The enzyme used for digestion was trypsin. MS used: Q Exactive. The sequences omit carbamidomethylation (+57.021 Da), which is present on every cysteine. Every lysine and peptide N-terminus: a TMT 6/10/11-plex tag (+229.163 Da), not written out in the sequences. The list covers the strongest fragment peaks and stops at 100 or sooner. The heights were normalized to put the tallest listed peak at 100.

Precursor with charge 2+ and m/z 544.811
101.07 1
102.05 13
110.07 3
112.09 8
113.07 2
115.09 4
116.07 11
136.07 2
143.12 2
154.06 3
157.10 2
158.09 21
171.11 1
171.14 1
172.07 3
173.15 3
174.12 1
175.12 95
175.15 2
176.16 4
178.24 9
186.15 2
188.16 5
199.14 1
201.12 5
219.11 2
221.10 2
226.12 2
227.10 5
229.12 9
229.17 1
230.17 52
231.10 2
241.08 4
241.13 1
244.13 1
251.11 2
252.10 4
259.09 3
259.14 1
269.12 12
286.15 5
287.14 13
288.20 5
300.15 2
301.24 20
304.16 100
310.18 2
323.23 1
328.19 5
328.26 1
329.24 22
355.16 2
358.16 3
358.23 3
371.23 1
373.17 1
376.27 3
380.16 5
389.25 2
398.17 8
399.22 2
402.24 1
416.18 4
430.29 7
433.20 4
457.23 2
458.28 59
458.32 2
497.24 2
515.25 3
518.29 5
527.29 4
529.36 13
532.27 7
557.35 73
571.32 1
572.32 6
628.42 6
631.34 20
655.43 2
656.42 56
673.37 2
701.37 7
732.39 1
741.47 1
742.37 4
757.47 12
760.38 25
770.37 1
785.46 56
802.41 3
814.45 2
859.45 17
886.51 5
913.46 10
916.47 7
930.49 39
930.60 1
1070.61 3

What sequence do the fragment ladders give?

The neutral mass is 1087.607 Da for the 2+ precursor at m/z 544.811.

y ions in order from the C-terminus, measured from water plus a proton (19.018):
y1 175.12: +156.10 = R
y2 304.16: +129.04 = E
y3 433.20: +129.04 = E
y4 532.27: +99.07 = V
y5 631.34: +99.07 = V
y6 760.38: +129.04 = E
Delta mass, final y ion to intact peptide (MH+): 328.23 = V with the terminal +229.16

In the b series, reading runs from the N-terminus and begins at a proton (1.007):
b1 329.24: +328.23 = V with the terminal +229.16
b2 458.28: +129.04 = E
b3 557.35: +99.07 = V
b4 656.42: +99.07 = V
b5 785.46: +129.04 = E
MH+ - H2O - last b ion: 285.14 = a gap that may be E + R, or V + W (this step gives no order)

Peptide matched to the spectrum: VEVVEER, computed mass 1087.608 Da.

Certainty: 99%
Ion assignments: 175.12 -> y1, 304.16 -> y2, 433.20 -> y3, 532.27 -> y4, 631.34 -> y5, 760.38 -> y6, 329.24 -> b1, 458.28 -> b2, 557.35 -> b3, 656.42 -> b4, 785.46 -> b5, 158.09 -> y1-NH3, 286.15 -> y2-H2O, 287.14 -> y2-NH3, 416.18 -> y3-NH3, 515.25 -> y4-NH3, 742.37 -> y6-H2O, 301.24 -> a1, 430.29 -> a2, 529.36 -> a3, 628.42 -> a4, 757.47 -> a5, 199.14 -> internal-VV, 201.12 -> internal-EV-CO, 229.12 -> internal-EV, 231.10 -> internal-EE-CO, 241.08 -> internal-EE-H2O, 259.09 -> internal-EE, 310.18 -> internal-EVV-H2O, 328.19 -> internal-EVV, 358.16 -> internal-VEE, 457.23 -> internal-EVVE, 102.05 -> E immonium, 112.09 -> R-NH3 immonium, 230.17 -> intact tag